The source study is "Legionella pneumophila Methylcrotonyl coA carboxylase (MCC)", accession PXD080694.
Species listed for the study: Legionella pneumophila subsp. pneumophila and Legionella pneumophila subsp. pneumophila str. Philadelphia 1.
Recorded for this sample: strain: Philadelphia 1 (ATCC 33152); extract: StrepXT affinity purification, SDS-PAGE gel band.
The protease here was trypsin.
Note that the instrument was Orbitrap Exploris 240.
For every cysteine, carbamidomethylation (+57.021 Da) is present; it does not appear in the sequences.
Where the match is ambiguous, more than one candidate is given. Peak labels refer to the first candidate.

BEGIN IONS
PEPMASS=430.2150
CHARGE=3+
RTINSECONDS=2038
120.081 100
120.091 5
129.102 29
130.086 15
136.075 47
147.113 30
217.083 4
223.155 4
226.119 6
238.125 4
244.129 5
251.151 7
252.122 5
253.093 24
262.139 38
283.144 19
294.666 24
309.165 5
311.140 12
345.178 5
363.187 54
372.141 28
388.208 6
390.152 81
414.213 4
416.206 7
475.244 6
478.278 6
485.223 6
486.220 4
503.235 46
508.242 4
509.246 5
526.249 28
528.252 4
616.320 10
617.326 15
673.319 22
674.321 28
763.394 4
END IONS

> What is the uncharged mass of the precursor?
1287.623 Da; that is (m/z − 1.00728) times 3.

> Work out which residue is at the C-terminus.
Lysine, i.e. K.

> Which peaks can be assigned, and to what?
147.113: y1, 262.139: y2, 363.187: y3, 526.249: y4, 673.319: y5, 253.093: b2, 390.152: b3, 503.235: b4, 252.122: b4²⁺, 616.320: b5, 763.394: b6, 129.102: y1-H2O, 130.086: y1-NH3, 244.129: y2-H2O, 345.178: y3-H2O, 508.242: y4-H2O, 372.141: b3-H2O, 485.223: b4-H2O, 475.244: a4, 217.083: internal-TD, 223.155: internal-HL-CO, 251.151: internal-HL, 283.144: internal-FY-CO, 311.140: internal-FY, 388.208: internal-HHL, 120.081: Imm-F, 136.075: Imm-Y

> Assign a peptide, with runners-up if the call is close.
{"DHHLIFYTDK": 0.99}

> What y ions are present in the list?
y1, y2, y3, y4 and y5.

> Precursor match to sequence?
m/z (calc) = 430.2155; error = -1.3 ppm.

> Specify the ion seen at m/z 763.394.
For m/z 763.394, the assignment is b6: the first 6 residues (DHHLIF), charge 1+.